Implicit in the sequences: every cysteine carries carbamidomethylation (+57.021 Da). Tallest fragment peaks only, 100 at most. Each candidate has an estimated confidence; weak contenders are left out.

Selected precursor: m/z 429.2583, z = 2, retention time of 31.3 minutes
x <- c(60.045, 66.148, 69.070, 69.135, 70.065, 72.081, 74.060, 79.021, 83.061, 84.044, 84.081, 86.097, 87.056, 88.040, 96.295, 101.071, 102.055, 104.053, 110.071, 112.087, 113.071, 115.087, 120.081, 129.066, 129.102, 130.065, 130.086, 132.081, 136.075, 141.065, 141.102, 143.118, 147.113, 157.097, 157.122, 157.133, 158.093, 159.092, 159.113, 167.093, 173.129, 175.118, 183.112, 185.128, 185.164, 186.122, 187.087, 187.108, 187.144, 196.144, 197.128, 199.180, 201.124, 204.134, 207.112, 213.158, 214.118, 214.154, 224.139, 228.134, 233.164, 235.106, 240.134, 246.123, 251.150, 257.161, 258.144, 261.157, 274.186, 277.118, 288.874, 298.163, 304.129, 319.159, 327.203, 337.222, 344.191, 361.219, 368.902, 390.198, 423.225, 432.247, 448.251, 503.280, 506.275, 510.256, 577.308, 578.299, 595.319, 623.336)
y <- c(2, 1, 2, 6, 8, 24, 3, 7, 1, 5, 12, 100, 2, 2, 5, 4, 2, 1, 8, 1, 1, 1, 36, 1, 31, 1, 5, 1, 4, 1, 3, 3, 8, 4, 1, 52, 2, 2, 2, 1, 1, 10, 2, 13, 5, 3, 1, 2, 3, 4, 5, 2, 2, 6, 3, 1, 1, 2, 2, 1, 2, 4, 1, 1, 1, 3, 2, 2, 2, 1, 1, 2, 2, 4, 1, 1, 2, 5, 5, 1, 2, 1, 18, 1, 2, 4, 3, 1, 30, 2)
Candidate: QLLLADGK
Chance of being right: 98%
Could also be: none close
Modifications: none
Molecular formula: C38H68N10O12
Theoretical neutral mass: 856.5018 Da
Explained intensity: 36%
Protein: HTH-type transcriptional regulator AscG (ascG, P24242)
Species: Escherichia coli
Stretches of unproven order: Q1-L3
Matched peaks: {"immonium L/I": 86.097, "y1-H2O+": 129.102, "immonium K-NH3": 84.081, "y1+": 147.113, "y2+": 204.134, "immonium Q-NH3": 84.044, "y1-NH3+": 130.086, "a1+": 101.071, "y3+": 319.159, "y2-H2O+": 186.122, "b2-H2O+": 224.139, "y2-NH3+": 187.108, "a2+": 214.154, "immonium D": 88.040, "y4+": 390.198, "y5+": 503.280, "y4-NH3++": 187.087, "b3-H2O+": 337.222}

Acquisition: Sample source (organism): Escherichia coli. Enzyme used for proteolysis: trypsin. The instrument was Q Exactive, and the fragmentation method was HCD.